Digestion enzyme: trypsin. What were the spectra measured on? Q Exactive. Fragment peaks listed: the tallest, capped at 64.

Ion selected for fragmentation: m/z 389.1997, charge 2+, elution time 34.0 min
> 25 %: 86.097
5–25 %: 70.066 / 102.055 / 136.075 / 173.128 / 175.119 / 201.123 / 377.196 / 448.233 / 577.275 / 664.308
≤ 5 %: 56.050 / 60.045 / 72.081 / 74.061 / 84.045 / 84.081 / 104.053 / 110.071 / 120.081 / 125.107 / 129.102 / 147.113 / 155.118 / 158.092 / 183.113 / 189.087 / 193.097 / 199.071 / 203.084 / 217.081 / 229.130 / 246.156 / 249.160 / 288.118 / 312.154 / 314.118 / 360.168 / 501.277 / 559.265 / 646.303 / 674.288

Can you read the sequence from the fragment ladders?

Precursor m/z 389.1997, charge 2+, neutral mass 776.385 Da.

y series (read from the C-terminus; start 19.018, water plus a proton):
y1 175.119: +156.101 = R
y2 246.156: +71.037 = A
y3 377.196: +131.040 = M
y4 448.233: +71.037 = A
y5 577.275: +129.042 = E
y6 664.308: +87.033 = S
How far from the last y ion to MH+? 113.08 = L/I

The peptide LSEAMAR is the match, with a theoretical mass of 776.385 Da. The ladders do not distinguish L from I.

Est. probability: 0.99
Peak labels: [(175.119, "y(1)+"), (246.156, "y(2)+"), (377.196, "y(3)+"), (448.233, "y(4)+"), (577.275, "y(5)+"), (664.308, "y(6)+"), (201.123, "b(2)+"), (158.092, "y(1)-NH3+"), (229.130, "y(2)-NH3+"), (360.168, "y(3)-NH3+"), (559.265, "y(5)-H2O+"), (646.303, "y(6)-H2O+"), (183.113, "b(2)-H2O+"), (312.154, "b(3)-H2O+"), (173.128, "a(2)+"), (189.087, "int SE-CO"), (199.071, "int SE-H2O"), (203.084, "int AM"), (217.081, "int SE"), (288.118, "int SEA"), (60.045, "S immonium"), (84.045, "E-H2O immonium"), (86.097, "L/I immonium"), (102.055, "E immonium"), (104.053, "M immonium")]